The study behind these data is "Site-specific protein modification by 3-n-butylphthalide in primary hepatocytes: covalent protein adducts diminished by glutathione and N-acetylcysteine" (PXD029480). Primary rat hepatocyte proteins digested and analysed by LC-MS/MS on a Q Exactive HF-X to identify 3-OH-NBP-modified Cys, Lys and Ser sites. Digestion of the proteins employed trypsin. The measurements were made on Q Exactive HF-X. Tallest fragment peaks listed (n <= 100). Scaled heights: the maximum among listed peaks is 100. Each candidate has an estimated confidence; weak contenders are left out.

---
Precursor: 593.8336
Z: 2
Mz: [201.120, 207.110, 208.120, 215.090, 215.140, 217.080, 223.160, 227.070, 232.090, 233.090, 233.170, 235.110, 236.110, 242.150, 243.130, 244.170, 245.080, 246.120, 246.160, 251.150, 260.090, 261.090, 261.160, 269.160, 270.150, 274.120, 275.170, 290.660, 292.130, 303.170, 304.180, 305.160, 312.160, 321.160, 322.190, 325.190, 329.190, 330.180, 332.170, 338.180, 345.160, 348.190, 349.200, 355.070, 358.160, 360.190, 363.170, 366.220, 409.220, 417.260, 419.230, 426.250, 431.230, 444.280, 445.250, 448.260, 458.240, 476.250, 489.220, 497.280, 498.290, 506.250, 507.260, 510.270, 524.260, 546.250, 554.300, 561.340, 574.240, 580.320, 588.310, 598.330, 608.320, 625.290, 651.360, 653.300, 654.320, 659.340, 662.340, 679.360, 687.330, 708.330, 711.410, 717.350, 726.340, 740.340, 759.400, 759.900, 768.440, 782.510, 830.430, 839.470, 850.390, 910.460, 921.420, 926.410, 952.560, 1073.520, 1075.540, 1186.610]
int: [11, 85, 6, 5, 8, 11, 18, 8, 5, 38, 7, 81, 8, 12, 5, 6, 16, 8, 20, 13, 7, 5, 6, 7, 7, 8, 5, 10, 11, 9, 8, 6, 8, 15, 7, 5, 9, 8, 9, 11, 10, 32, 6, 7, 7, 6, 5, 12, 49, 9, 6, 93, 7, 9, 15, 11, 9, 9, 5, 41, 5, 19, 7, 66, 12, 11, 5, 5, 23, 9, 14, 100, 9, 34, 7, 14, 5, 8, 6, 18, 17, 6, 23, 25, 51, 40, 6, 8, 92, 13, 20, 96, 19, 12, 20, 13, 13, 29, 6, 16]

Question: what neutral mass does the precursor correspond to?
In daltons, 1185.653, from (m/z − 1.00728) × 2.

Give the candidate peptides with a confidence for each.
SFIAGITAPPGR, probability 0.99

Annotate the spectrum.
[(207.11, "a(2)"), (215.14, "IT internal"), (235.11, "b(2)"), (242.15, "IAG internal"), (261.16, "FI internal"), (290.66, "y(6)-H2O^2+"), (329.19, "y(3)"), (330.18, "b(3)-H2O"), (348.19, "b(3)"), (409.22, "y(4)-NH3"), (419.23, "b(4)"), (426.25, "y(4)"), (458.24, "b(5)-H2O"), (476.25, "b(5)"), (497.28, "y(5)"), (580.32, "y(6)-H2O"), (598.33, "y(6)"), (711.41, "y(7)"), (768.44, "y(8)"), (839.47, "y(9)"), (952.56, "y(10)")]

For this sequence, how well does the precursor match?
With a calculated m/z of 593.8326, the error comes to +1.7 ppm.